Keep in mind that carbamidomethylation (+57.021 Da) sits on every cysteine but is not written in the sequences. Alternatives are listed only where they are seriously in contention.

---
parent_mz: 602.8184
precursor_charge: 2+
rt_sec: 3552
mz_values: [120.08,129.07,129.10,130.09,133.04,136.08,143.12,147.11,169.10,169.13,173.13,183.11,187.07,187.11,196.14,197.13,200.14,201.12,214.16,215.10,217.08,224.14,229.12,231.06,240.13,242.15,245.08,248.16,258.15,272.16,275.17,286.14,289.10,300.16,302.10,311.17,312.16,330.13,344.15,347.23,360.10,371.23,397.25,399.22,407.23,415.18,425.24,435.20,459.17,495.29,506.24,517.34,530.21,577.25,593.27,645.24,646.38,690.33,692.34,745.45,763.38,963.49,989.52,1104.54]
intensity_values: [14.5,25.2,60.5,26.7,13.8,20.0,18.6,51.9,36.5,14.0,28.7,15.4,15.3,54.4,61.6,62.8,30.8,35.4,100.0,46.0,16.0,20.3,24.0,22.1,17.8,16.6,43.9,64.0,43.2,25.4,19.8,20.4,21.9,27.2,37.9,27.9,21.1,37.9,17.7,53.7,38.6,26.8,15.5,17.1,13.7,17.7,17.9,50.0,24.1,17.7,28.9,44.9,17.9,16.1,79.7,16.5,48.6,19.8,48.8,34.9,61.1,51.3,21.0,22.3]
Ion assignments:
* 147.11 = y1
* 275.17 = y2
* 435.20 = y3
* 506.24 = y4
* 593.27 = y5
* 692.34 = y6
* 763.38 = y7
* 963.49 = y9
* 242.15 = b2
* 129.10 = y1-H2O
* 130.09 = y1-NH3
* 258.15 = y2-NH3
* 224.14 = b2-H2O
* 311.17 = b3-H2O
* 312.16 = b3-NH3
* 425.24 = b4-NH3
* 495.29 = b5-H2O
* 214.16 = a2
* 272.16 = internal SLA
* 371.23 = internal SLAV
* 133.04 = immonium C(cam)
Sequence: QISLAVSACQK
Posterior probability: 90%
Modifications: only the fixed ones
Theoretical neutral mass: 1203.6282 Da
Precursor error: -4.9 ppm
Bonds covered: 8 of 10
Species: Fusobacterium nucleatum
Neutral mass: 1203.622 Da
Order not shown by the fragments: Q1-I2, S3-L4
Looks chimeric with: VDDEVEGIVTK (2+), giving b2 215.10, y2 248.16, b3 330.13, y3 347.23, b4 459.17, y5 517.34, y6 646.38, y7 745.45, y9 989.52, y10 1104.54

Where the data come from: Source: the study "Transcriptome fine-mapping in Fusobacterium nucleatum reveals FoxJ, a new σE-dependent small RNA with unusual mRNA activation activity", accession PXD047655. The analysed material came from Fusobacterium nucleatum subsp. nucleatum ATCC 23726. Recorded for this sample: strain: ATCC 23726; material: cells; genome: NZ_CP028109.1. Digestion was done with trypsin. The instrument was Orbitrap Fusion, and the fragmentation method was HCD.